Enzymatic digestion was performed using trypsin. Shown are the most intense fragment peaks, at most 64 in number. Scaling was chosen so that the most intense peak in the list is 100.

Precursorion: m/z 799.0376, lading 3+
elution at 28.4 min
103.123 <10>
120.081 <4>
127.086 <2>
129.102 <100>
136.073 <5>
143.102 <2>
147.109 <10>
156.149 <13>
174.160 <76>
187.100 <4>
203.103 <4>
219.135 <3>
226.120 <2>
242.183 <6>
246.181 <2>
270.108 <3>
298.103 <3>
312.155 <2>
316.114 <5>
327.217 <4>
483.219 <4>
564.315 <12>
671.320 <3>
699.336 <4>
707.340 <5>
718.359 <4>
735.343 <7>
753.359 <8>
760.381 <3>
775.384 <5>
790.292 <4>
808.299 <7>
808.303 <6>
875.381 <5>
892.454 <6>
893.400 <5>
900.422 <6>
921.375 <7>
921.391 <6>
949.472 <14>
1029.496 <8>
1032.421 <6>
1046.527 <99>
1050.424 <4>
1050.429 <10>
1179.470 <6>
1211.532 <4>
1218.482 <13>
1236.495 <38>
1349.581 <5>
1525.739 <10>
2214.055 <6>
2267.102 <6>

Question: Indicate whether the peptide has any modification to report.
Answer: Affirmative: oxidation on M2.

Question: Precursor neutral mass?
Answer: 2394.091 Da, which is the difference m/z − 1.00728 multiplied by 3.

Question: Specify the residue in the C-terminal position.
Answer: The residue is lysine (K).

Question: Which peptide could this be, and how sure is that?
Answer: EM[Oxidation]HHEQLEEGLPGDNVGFNVK, 98%

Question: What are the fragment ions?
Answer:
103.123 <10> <none>
120.081 <4> <imm(F)>
127.086 <2> <none>
129.102 <100> <y1-H2O+>
136.073 <5> <none>
143.102 <2> <none>
147.109 <10> <none>
156.149 <13> <none>
174.160 <76> <none>
187.100 <4> <none>
203.103 <4> <none>
219.135 <3> <none>
226.120 <2> <none>
242.183 <6> <none>
246.181 <2> <y2+>
270.108 <3> <int. PGD>
298.103 <3> <int. EEG-H2O>
312.155 <2> <none>
316.114 <5> <int. EEG>
327.217 <4> <none>
483.219 <4> <int. PGDNV>
564.315 <12> <y5+>
671.320 <3> <none>
699.336 <4> <none>
707.340 <5> <none>
718.359 <4> <none>
735.343 <7> <none>
753.359 <8> <none>
760.381 <3> <none>
775.384 <5> <none>
790.292 <4> <b6-H2O+>
808.299 <7> <none>
808.303 <6> <b6+>
875.381 <5> <none>
892.454 <6> <y8+>
893.400 <5> <none>
900.422 <6> <none>
921.375 <7> <none>
921.391 <6> <b7+>
949.472 <14> <y9+>
1029.496 <8> <y10-NH3+>
1032.421 <6> <b8-H2O+>
1046.527 <99> <y10+>
1050.424 <4> <none>
1050.429 <10> <b8+>
1179.470 <6> <b9+>
1211.532 <4> <none>
1218.482 <13> <b10-H2O+>
1236.495 <38> <b10+>
1349.581 <5> <b11+>
1525.739 <10> <none>
2214.055 <6> <none>
2267.102 <6> <none>

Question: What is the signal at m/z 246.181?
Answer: The ion observed at m/z 246.181 is y2+. It represents the last 2 residues (VK), charge 1+.

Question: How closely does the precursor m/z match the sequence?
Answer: The theoretical value, m/z 799.0376, yields a relative error of 0.0 ppm.

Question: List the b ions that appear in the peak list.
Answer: b6, b7, b8, b9, b10 and b11.